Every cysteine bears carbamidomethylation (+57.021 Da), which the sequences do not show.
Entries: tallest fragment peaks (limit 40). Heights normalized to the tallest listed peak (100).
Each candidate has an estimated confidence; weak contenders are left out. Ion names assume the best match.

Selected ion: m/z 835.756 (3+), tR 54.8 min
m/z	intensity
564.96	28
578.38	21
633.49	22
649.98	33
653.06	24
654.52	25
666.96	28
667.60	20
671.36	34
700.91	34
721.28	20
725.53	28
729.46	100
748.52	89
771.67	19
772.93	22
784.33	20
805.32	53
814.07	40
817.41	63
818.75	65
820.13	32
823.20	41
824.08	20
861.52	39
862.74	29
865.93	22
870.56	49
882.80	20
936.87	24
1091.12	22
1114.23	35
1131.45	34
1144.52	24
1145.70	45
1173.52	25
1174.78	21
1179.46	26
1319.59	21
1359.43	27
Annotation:
ion	m/z
y11-H2O²⁺	564.96
y6	633.49
y12²⁺	666.96
b11-H2O²⁺	671.36
y13²⁺ or y7	748.52
y14²⁺	805.32
b14-H2O²⁺	814.07
b14²⁺	823.20
y8	861.52
b15-H2O²⁺	870.56
b16²⁺	936.87
y20²⁺	1144.52
b10	1173.52
y21²⁺	1179.46
Sequences that fit:
#1 FATVHLINNYWN[+0.9840]GLIDSGVNTR 50%
#2 FATVHLINN[+0.9840]YWNGLIDSGVNTR 15%
#3 FATVHLIN[+0.9840]NYWNGLIDSGVNTR 10%

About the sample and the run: Material from Verticillium longisporum was analysed. Sample conditions: strain: Vl43; material: culture supernatant (exoproteome); medium: simulated xylem medium; time: 4 days in test medium after 4 days pre-culture. The digest was prepared with trypsin. The measurements used LTQ Orbitrap Velos as the mass spectrometer and CID for fragmentation. Fragment m/z values are accurate only to about 0.5.